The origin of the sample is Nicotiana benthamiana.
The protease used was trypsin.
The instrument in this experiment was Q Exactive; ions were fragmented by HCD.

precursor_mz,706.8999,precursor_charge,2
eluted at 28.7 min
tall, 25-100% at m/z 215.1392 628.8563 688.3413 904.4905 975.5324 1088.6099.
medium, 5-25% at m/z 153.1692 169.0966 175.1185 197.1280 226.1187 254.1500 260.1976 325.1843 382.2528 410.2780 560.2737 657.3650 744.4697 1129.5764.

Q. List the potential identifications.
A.
1) VGPALAC(cam)GNTIVLK, probability 99%

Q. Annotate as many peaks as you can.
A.
169.0966,internal PA
197.1280,internal TI-18
215.1392,internal TI
226.1187,internal GPA
254.1500,b3
260.1976,y2
325.1843,b4
628.8563,y12^2
657.3650,y13^2
744.4697,y7
904.4905,y8
975.5324,y9
1088.6099,y10

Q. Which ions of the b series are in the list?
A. b3 and b4.

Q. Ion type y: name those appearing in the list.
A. y2, y7, y8, y9, y10, y12 and y13.

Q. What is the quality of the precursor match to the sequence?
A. theoretical_mz=706.9001; error=-0.3 ppm.

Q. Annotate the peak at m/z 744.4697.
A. You are looking at y7 at m/z 744.4697, which corresponds to the last 7 residues (GNTIVLK), charge 1+.